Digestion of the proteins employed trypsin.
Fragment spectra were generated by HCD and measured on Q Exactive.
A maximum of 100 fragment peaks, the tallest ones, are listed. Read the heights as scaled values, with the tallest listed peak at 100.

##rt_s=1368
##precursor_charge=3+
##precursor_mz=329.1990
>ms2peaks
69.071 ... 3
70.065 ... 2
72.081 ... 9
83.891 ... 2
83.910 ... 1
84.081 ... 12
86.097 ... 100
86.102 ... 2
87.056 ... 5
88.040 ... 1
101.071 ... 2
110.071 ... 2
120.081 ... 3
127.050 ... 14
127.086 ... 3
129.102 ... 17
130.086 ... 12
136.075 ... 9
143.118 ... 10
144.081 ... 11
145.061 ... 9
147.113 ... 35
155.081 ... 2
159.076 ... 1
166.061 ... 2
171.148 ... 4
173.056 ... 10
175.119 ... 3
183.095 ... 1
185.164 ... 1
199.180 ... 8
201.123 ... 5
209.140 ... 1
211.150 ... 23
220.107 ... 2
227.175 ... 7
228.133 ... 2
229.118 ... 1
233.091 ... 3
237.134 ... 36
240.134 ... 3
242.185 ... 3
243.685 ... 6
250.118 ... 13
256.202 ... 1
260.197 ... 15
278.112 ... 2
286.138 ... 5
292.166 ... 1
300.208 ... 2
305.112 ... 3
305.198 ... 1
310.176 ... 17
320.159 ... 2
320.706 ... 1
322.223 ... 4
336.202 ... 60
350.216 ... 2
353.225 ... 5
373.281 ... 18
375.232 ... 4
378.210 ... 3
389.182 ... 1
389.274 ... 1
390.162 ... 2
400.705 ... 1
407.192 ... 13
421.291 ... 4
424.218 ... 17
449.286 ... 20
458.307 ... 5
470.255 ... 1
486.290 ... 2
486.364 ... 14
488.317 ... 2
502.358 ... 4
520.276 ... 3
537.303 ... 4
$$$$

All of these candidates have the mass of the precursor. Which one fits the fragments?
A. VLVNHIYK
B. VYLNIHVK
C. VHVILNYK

VHVILNYK, candidate C.

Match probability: 0.99
Peak labels: 72.08 [imm(V)], 84.08 [imm(K-NH3)], 86.10 [imm(L/I)], 87.06 [imm(N)], 110.07 [imm(H)], 129.10 [y_1-H2O], 130.09 [y_1-NH3], 136.08 [imm(Y)], 147.11 [y_1], 199.18 [int. IL-CO], 209.14 [a_2], 227.18 [int. IL], 228.13 [int. LN], 237.13 [b_2], 250.12 [int. NY-CO], 278.11 [int. NY], 292.17 [y_2-H2O], 310.18 [y_2], 336.20 [b_3], 350.22 [int. HVI], 375.23 [y_6^2], 407.19 [y_3-NH3], 421.29 [a_4], 424.22 [y_3], 449.29 [b_4], 520.28 [y_4-NH3], 537.30 [y_4]